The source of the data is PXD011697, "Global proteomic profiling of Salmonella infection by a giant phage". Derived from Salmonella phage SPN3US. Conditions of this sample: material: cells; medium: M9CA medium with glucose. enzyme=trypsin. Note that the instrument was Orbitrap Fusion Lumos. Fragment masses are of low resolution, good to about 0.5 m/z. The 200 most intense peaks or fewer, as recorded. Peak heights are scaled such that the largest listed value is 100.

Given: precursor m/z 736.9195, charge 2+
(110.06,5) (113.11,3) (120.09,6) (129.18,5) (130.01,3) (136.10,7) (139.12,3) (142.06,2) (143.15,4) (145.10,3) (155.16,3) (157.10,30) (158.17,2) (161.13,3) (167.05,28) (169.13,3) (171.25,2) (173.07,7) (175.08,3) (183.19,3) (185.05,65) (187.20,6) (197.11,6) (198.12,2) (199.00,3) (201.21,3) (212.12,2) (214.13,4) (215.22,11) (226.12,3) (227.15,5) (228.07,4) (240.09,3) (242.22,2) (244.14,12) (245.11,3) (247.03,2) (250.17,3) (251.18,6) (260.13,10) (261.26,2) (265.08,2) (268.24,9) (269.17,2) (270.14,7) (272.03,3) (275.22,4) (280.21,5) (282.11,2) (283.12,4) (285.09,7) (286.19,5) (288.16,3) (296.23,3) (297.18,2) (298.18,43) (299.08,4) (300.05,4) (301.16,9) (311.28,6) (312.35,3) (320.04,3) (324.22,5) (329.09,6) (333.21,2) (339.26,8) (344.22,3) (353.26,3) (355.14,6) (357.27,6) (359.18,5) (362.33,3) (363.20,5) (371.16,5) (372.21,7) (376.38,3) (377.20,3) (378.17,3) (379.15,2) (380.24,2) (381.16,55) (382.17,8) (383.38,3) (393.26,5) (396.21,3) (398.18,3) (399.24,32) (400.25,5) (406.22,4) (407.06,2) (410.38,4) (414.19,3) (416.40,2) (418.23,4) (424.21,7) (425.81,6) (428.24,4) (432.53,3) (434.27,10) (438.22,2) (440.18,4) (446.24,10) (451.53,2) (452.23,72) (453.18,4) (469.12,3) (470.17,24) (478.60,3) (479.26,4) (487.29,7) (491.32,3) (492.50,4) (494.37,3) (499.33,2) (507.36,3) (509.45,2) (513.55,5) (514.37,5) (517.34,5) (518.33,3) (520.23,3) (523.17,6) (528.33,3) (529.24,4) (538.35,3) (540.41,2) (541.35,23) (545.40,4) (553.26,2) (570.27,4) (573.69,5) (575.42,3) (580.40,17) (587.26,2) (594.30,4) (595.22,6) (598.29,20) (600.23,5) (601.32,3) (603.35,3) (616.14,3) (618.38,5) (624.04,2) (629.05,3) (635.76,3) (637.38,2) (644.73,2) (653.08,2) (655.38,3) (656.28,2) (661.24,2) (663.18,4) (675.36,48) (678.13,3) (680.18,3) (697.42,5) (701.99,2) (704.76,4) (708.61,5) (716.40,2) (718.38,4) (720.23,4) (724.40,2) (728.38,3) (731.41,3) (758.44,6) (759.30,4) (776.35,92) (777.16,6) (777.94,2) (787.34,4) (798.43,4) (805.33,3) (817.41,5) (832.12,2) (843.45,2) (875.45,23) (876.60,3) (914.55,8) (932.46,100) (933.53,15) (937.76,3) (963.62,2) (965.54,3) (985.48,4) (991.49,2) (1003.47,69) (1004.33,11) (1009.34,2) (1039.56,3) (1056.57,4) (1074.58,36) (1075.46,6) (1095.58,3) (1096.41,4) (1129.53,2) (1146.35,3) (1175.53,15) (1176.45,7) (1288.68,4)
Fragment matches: y1 +R = 175.08, y2 +L = 288.16, y4 +QT = 517.34, y7 +MKV = 875.45, y8 +G = 932.46, y9 +A = 1003.47, y11 +ER = 1288.68, b2 +LA = 185.05, b4 +ER = 470.17, b5 +A = 541.35, b6 +G = 598.29, y9-H2O = 985.48, b2-H2O = 167.05, b4-H2O = 452.23, a2 = 157.10, y10^2+ or b6-H2O = 580.40, y7 isotope = 876.60, y8 isotope = 933.53, y9 isotope = 1004.33
Likeliest peptide: LAERAGMKVQTLR 90%
Mods: none | Formula: C62H113N21O18S | Calculated monoisotopic mass: 1471.8293 Da | Precursor error: -3.3 ppm | Backbone bonds with an ion: 7 of 12 | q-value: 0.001 | Precursor neutral mass: 1471.824 Da | Order taken from the database: L1-A2, E3-R4, M7-V9, Q10-T11